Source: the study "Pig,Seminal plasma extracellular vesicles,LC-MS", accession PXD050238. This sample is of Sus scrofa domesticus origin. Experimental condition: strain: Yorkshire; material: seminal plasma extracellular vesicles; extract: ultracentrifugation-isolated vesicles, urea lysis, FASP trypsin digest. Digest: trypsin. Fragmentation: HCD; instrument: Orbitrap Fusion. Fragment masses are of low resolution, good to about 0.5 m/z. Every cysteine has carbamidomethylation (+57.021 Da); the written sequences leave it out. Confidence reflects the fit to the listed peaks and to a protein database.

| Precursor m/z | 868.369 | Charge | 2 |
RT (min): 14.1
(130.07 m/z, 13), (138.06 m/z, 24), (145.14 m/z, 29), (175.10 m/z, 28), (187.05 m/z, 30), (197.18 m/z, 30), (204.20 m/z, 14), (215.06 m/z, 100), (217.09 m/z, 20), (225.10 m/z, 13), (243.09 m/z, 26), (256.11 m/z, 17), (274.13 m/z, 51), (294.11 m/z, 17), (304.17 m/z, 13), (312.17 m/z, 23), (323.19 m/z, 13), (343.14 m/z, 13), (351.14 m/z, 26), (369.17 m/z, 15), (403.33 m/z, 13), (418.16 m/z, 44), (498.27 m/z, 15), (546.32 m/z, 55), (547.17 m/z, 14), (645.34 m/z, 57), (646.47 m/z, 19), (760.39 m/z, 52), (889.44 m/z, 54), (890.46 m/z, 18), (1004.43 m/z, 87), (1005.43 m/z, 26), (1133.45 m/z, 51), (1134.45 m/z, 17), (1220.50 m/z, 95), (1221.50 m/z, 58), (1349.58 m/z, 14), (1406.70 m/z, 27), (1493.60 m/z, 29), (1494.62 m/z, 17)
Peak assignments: y1 +R = 175.10 | y2 +E = 304.17 | y3 +N = 418.16 | y4 +Q = 546.32 | y5 +V = 645.34 | y6 +D = 760.39 | y7 +E = 889.44 | y8 +D = 1004.43 | y9 +E = 1133.45 | y10 +S = 1220.50 | y11 +E = 1349.58 | y12 +G = 1406.70 | y13 +S = 1493.60 | b2 +EL = 243.09 | b2-H2O = 225.10 | b3-H2O = 312.17 | b4-H2O = 369.17 | b5-H2O = 498.27 | a2 = 215.06 | y4 isotope = 547.17 | y5 isotope = 646.47 | y7 isotope = 890.46 | y8 isotope = 1005.43 | y9 isotope = 1134.45 | y10 isotope = 1221.50 | y13 isotope = 1494.62
Peptide call: ELSGESEDEDVQNER 99%
Mods: none; Formula: C67H106N20O34; Bonds covered: 13 of 14; Observed mass: 1734.723 Da; Residues the ladder does not order: E1-L2